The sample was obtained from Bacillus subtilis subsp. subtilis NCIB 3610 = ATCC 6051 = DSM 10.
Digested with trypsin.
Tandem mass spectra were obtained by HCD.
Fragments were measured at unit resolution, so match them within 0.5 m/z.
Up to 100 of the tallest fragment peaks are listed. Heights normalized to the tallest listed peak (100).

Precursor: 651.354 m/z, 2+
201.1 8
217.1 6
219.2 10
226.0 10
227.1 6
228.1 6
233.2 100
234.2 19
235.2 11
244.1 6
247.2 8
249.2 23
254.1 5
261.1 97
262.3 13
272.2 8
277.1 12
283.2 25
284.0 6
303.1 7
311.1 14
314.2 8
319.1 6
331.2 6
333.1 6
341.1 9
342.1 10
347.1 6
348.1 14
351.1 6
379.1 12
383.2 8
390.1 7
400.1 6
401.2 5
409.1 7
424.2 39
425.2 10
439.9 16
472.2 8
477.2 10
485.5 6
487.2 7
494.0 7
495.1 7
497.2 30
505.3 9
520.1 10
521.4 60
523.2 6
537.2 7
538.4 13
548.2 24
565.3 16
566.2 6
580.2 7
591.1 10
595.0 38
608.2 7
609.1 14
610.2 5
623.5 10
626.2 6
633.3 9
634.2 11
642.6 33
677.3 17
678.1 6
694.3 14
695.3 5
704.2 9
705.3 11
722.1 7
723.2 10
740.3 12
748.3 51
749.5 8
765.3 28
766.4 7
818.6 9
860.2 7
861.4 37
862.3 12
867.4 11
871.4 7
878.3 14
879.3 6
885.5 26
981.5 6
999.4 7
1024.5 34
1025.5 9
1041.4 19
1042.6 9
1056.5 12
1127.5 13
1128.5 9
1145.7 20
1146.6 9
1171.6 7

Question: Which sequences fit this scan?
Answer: LFYLAEAYRR 99%

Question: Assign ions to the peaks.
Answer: 233.2 = a2+ | 261.1 = b2+ | 521.4 = y8++ | 748.3 = y6-NH3+ | 424.2 = b3+ | 595.0 = y9++ | 861.4 = y7-NH3+ | 642.6 = precursor-H2O++ | 765.3 = y6+ | 548.2 = y4-NH3+ | 1041.4 = y8+ | 677.3 = y5-NH3+ | 565.3 = y4+ | 439.9 = y7++ | 878.3 = y7+ | 694.3 = y5+ | 1127.5 = b9+ | 862.3 = y7-NH3+ isotope | 477.2 = y3-NH3+ | 425.2 = b3+ isotope | 1042.6 = y8+ isotope | 1128.5 = b9+ isotope | 749.5 = y6-NH3+ isotope | 314.2 = y2-NH3+ | 383.2 = y6++ | 1171.6 = y9-NH3+ | 537.2 = b4+ | 766.4 = y6+ isotope | 608.2 = b5+ | 331.2 = y2+ | 566.2 = y4+ isotope | 678.1 = y5-NH3+ isotope | 879.3 = y7+ isotope | 695.3 = y5+ isotope

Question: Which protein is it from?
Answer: Carbamoyl phosphate synthase pyrimidine-specific large chain (pyrAB, P25994), residues 432 to 441.

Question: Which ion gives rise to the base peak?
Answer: That peak, m/z 233.2, is a2+: the first 2 residues (LF), charge 1+, minus CO.